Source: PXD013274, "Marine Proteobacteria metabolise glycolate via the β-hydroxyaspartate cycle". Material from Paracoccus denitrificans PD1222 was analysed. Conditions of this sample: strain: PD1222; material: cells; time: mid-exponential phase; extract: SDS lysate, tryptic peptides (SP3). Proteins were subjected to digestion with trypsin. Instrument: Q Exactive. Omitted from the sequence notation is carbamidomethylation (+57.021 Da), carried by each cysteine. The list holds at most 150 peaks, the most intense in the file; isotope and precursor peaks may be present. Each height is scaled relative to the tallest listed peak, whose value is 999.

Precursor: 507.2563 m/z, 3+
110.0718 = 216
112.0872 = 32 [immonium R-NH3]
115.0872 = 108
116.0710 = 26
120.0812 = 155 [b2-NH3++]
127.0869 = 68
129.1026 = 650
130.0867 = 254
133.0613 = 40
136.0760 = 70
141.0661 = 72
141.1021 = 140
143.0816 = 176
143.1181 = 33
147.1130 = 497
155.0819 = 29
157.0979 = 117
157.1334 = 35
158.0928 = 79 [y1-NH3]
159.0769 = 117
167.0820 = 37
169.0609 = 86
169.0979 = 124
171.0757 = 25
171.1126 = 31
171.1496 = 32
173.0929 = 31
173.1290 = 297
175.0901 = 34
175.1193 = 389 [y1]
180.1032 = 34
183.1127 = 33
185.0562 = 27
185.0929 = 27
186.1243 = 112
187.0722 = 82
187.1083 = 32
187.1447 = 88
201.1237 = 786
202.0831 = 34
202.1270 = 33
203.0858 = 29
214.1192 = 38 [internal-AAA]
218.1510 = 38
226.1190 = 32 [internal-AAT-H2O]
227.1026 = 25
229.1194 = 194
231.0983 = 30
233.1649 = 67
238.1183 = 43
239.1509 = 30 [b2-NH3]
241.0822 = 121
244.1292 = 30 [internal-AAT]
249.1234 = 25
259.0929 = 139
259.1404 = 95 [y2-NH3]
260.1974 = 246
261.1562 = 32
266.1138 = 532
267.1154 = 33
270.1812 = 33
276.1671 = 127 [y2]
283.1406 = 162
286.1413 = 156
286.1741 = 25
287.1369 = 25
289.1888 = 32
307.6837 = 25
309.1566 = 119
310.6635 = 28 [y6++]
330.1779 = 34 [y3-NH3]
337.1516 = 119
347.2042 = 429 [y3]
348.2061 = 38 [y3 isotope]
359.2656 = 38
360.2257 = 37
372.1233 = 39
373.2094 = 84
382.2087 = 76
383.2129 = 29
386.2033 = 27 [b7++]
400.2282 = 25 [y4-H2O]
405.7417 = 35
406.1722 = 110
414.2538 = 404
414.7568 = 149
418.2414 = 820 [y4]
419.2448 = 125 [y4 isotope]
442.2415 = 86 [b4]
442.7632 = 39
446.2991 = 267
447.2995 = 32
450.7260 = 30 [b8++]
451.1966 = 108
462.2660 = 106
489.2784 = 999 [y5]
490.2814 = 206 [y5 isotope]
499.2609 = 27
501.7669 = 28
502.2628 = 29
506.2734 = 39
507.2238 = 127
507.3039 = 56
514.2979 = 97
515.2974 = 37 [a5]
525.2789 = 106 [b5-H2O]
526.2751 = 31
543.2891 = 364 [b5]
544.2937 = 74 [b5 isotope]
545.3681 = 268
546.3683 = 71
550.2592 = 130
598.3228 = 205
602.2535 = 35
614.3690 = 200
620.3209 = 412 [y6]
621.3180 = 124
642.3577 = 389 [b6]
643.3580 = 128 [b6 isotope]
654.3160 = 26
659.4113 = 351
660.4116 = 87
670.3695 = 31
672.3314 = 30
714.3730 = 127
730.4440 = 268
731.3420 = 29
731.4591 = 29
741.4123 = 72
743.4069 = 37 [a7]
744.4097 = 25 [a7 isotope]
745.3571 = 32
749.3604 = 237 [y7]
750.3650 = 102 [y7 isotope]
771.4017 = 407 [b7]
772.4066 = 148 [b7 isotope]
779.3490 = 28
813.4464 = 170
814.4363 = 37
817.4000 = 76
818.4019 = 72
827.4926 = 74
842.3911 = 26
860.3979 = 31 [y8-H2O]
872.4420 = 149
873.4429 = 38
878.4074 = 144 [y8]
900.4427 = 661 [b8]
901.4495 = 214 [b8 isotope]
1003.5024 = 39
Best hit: VRGETVEEMAAATR (prob. 0.99)
Formula: C61H106N20O23S; Calculated monoisotopic mass: 1518.7460 Da; Mass error: +0.7 ppm; Explained intensity: 39%; Bond coverage: 10 of 13; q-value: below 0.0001; From protein: Anthranilate phosphoribosyltransferase (trpD, A1B3Y5); Observed mass: 1518.747 Da
Further peaks fit a co-eluting peptide: EGPANVSVIK (2+), giving y1 147.1130, b2 187.0722, y2 260.1974, y3 359.2656, y4 446.2991, y5 545.3681, y6 659.4113, y7 730.4440